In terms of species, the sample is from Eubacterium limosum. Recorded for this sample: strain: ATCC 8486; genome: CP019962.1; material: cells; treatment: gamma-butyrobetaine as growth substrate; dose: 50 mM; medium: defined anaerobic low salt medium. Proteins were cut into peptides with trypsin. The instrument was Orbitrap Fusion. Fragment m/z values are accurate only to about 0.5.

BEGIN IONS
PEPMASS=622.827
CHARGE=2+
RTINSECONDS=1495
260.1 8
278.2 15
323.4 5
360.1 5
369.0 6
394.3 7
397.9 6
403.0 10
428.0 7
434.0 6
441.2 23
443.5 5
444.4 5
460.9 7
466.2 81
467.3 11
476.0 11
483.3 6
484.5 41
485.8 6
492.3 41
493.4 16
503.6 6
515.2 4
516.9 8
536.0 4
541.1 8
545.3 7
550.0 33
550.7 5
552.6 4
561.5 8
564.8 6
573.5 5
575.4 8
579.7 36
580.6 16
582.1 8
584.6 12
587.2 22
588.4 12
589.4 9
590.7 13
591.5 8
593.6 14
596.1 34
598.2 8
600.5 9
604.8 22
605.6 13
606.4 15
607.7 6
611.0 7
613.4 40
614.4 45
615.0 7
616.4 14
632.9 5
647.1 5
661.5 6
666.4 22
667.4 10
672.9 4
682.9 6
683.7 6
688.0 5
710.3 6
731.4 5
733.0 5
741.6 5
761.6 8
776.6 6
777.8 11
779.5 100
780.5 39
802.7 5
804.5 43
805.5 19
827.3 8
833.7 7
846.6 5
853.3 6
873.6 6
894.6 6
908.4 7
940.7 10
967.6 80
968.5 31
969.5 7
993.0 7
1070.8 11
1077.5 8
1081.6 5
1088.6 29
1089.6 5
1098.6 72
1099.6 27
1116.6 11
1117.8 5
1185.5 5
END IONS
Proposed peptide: RPPDLPQYMK
How sure: 99%
Could also be: none
Modified residues: none
Intensity explained: 50%
Observed mass: 1243.639 Da
Stretches of unproven order: P2-D4, P6-Q7
Peaks accounted for:
| m/z | ion |
|---|---|
| 260.1 | y(2)-18 |
| 278.2 | y(2) |
| 403.0 | b(7)^2+ |
| 441.2 | y(3) |
| 466.2 | b(4) |
| 467.3 | b(4) iso1 |
| 484.5 | b(8)^2+ |
| 550.0 | b(9)^2+ |
| 613.4 | parent-18^2+ |
| 666.4 | y(5) |
| 667.4 | y(5) iso1 |
| 779.5 | y(6) |
| 780.5 | y(6) iso1 |
| 804.5 | b(7) |
| 805.5 | b(7) iso1 |
| 967.6 | b(8) |
| 968.5 | b(8) iso1 |
| 1081.6 | b(9)-17 |
| 1088.6 | y(9) |
| 1089.6 | y(9) iso1 |
| 1098.6 | b(9) |
| 1099.6 | b(9) iso1 |